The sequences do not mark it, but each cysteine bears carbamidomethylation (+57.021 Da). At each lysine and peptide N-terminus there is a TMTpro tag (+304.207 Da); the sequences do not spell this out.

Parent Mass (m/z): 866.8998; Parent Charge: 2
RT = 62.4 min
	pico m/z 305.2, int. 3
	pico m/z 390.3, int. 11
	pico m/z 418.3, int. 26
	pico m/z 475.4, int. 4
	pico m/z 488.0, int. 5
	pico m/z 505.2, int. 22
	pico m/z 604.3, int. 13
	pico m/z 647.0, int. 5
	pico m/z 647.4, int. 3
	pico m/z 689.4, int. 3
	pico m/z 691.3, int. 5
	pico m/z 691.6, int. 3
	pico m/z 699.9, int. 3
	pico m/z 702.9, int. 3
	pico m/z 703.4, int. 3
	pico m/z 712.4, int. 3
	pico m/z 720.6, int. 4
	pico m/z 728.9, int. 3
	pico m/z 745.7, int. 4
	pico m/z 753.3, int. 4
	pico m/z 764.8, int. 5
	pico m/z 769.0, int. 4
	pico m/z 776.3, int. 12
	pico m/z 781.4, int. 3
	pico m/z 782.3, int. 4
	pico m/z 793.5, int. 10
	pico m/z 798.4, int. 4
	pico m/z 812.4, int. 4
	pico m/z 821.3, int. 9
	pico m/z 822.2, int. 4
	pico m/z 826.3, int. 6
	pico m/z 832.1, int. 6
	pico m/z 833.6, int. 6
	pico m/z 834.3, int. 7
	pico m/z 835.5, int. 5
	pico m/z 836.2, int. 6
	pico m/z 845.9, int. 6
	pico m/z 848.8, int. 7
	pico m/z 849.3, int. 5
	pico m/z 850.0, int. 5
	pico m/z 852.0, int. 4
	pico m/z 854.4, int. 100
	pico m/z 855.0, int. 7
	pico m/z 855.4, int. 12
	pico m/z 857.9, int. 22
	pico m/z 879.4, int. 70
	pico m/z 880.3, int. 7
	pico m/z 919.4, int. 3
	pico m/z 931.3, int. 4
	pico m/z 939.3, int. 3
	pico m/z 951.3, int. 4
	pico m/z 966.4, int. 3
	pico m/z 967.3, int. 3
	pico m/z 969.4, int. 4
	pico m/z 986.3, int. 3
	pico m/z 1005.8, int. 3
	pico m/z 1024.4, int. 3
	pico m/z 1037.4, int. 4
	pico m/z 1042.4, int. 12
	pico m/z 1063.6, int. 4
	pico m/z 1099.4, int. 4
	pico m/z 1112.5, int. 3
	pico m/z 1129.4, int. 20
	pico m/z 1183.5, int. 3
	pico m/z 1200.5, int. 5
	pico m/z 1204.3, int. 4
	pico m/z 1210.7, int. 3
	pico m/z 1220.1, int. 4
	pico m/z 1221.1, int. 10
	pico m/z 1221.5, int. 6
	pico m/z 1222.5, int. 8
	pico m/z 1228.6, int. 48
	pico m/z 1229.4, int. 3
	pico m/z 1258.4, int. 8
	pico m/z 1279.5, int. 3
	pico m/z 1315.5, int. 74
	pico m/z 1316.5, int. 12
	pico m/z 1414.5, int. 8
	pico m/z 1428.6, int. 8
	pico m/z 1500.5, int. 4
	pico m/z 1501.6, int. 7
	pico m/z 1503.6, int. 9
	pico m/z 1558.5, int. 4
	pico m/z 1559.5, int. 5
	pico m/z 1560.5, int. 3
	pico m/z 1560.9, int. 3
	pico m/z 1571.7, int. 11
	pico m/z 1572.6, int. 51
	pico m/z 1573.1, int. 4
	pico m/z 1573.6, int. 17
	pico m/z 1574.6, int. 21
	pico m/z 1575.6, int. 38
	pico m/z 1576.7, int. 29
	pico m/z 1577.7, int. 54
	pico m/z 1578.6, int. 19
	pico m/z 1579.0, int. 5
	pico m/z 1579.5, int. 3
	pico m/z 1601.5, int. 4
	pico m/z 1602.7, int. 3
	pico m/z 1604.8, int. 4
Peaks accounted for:
- a1, 390.3
- b1, 418.3
- b2, 475.4
- y4, 505.2
- b3, 604.3
- y6, 691.3
- y7, 854.4
- prec-H2O 2+, 857.9
- b5, 879.4
- b5 iso1, 880.3
- y8-H2O, 951.3
- y8, 969.4
- b6-H2O, 1024.4
- b6, 1042.4
- b7, 1099.4
- y9-NH3, 1112.5
- y9, 1129.4
- a8, 1200.5
- b8, 1228.6
- b8 iso1, 1229.4
- y10, 1258.4
- y11, 1315.5
- y11 iso1, 1316.5
- b9, 1414.5
- b10, 1501.6
Hits:
#1 IGECDYGEWSGR 0.99
Mods: only the fixed ones; Monoisotopic mass: 1731.7847 Da; Precursor error: +0.2 ppm; Bonds covered: 10 of 11; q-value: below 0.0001; Source protein: Phosphatase (KY5_1499c, A0A291Q4U6); Protein's organism: Streptomyces formicae; Residues whose order the peaks leave open: G11-R12

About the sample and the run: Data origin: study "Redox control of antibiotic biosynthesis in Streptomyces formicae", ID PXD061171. The origin of the sample is Streptomyces formicae. Recorded for this sample: material: whole-cell biomass; medium: SFM agar; time: 5 days growth. For digestion, trypsin was used. Spectra were acquired by CID fragmentation; the instrument was Orbitrap Eclipse. Fragment m/z values are accurate only to about 0.5.